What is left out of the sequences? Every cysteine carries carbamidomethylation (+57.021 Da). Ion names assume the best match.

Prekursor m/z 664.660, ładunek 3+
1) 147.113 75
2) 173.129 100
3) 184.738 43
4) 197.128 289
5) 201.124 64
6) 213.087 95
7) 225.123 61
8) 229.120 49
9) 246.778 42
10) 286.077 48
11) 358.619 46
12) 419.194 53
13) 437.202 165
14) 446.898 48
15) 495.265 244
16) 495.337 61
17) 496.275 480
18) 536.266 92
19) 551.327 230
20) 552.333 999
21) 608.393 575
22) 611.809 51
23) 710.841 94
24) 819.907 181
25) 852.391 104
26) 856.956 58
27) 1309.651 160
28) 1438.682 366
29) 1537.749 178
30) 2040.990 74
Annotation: 147.113 [y1], 197.128 [a2], 225.123 [b2], 437.202 [b4-H2O], 536.266 [b5-H2O], 611.809 [y10 2+], 710.841 [y12-H2O 2+], 819.907 [y14 2+], 852.391 [y7], 1309.651 [y11], 1438.682 [y12], 1537.749 [y13]
Peptide call: [Gln->pyro-Glu]-QLETVESELKNLESMMK
Probability: 99%
PTMs: cyclisation to pyroglutamate on the N-terminus
Formula: C84H142N20O31S2
Calculated monoisotopic mass: 1990.9591 Da
Backbone bonds with an ion: 8 of 16
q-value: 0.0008
Protein match: Oligomycin sensitivity conferral protein (NEMVEDRAFT_v1g94346, A7RV43)
Taxon: Nematostella vectensis
Order not fixed by the main ion series: Q1-L2, E8-K10, N11-M16

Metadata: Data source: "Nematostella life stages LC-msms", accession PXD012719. Source species: Nematostella vectensis. Proteins were proteolysed with trypsin. Instrument | Q Exactive. The peak lists were processed by MaxQuant, which moves fragments of known charge to their 1+ m/z.